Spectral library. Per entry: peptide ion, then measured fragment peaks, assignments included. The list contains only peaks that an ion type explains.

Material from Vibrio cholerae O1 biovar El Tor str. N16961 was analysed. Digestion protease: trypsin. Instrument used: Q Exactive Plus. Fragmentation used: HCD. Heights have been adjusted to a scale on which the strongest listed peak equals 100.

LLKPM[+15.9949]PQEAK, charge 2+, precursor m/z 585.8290
101.071 6 "immonium Q"; 102.055 5 "immonium E"; 129.102 100 "y1-18"; 130.086 9 "y1-17"
147.112 14 "y1"; 199.180 18 "a2"; 218.149 10 "y2"; 227.174 5 "b2"
355.160 4 "internal PQE"; 408.698 4 "y7^2+"; 440.745 3 "y8-64^2+"; 472.745 13 "y8^2+"
572.301 28 "y5"; 599.246 5 "internal PM[+15.9949]PQE"; 670.280 3 "internal PM[+15.9949]PQEA"; 719.332 3 "y6"
752.390 34 "y7-64"; 798.377 4 "y7-18"; 816.388 53 "y7"; 880.485 7 "y8-64"
944.485 9 "y8"
Certainty: very strong, 99%

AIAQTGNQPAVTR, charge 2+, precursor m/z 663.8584
101.071 14 "immonium Q"; 157.133 59 "a2"; 175.119 25 "y1"; 185.128 54 "b2"
200.102 25 "internal AQ"; 226.117 4 "internal QP"; 256.166 16 "b3"; 276.166 15 "y2"
301.149 5 "internal AQT"; 446.268 5 "y4"; 527.275 8 "y10-18^2+"; 543.326 68 "y5"
671.384 18 "y6"; 785.428 7 "y7"; 842.448 64 "y8"; 926.474 6 "y9-17"
943.489 100 "y9"; 1071.554 19 "y10"; 1142.584 34 "y11"
Certainty: very strong, 99%

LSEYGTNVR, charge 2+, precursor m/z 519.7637
102.055 24 "immonium E"; 136.075 25 "immonium Y"; 158.091 4 "y1-17"; 173.128 31 "a2"
175.118 27 "y1"; 183.112 24 "b2-18"; 189.086 12 "internal SE-28"; 199.070 10 "internal SE-18"
201.122 24 "b2"; 217.081 18 "internal SE"; 274.186 17 "y2"; 312.154 22 "b3-18"
330.164 5 "b3"; 371.201 3 "y3-17"; 380.144 4 "internal SEY"; 388.228 11 "y3"
489.277 13 "y4"; 528.288 4 "y5-18"; 529.274 4 "y5-17"; 546.297 91 "y5"
691.353 3 "y6-18"; 692.336 4 "y6-17"; 709.359 100 "y6"; 820.393 11 "y7-18"
838.401 69 "y7"; 907.424 10 "y8-18"; 925.433 73 "y8"
Certainty: very strong, 99%

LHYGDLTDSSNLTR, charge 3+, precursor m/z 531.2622
110.071 100 "immonium H"; 136.076 80 "immonium Y"; 175.118 71 "y1"; 187.144 24 "internal LT-28"
215.139 33 "internal LT"; 251.149 35 "b2"; 276.168 24 "y2"; 503.295 43 "y4"
586.262 41 "b5"; 590.322 69 "y5"; 677.354 39 "y6"; 699.349 92 "b6"
792.380 88 "y7"
Certainty: very strong, 99%